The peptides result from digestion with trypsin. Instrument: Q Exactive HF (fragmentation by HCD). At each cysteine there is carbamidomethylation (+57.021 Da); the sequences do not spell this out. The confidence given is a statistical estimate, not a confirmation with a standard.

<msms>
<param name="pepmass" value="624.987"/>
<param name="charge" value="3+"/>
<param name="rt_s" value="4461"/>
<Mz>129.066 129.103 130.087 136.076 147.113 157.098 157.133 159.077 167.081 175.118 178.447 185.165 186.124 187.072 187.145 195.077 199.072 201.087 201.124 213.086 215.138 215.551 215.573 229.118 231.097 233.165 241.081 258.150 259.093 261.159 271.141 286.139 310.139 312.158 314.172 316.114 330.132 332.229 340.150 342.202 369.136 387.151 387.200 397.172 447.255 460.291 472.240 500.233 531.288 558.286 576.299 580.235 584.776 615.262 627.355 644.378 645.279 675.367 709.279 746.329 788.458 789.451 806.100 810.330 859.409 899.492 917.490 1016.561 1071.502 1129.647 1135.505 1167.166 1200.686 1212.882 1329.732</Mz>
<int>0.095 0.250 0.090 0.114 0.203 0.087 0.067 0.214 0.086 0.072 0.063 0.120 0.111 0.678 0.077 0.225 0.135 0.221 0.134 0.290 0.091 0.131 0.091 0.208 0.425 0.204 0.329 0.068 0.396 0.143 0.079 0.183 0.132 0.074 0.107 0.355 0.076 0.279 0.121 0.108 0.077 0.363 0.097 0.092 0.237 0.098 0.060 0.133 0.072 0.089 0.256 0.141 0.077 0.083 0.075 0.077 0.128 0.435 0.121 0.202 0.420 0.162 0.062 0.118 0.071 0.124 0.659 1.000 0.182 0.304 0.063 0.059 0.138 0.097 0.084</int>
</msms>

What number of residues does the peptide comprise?
17 residues long.

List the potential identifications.
EEVGEEAIVELVEN[+0.9840]GKK
How sure: near certain
Lower-ranked matches: none in contention

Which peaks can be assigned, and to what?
{"y1-18": 129.103, "y1-17": 130.087, "y1": 147.113, "VG internal": 157.098, "GE-28 internal": 159.077, "GK internal": 186.124, "GE internal": 187.072, "EA internal": 201.087, "EV-28 internal": 201.124, "EV internal": 229.118, "a2": 231.097, "b2-18": 241.081, "b2": 259.093, "EVG internal": 286.139, "EAI internal": 314.172, "GEE internal": 316.114, "EEA internal": 330.132, "y3": 332.229, "b3-18": 340.150, "IVE internal": 342.202, "GEEA internal": 387.151, "b4-18": 397.172, "y4": 447.255, "y5-18": 558.286, "y5": 576.299, "y6": 675.367, "y7": 788.458, "y8-18": 899.492, "y8": 917.490, "y9": 1016.561, "y10": 1129.647, "y11": 1200.686, "y12": 1329.732}

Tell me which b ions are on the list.
b2.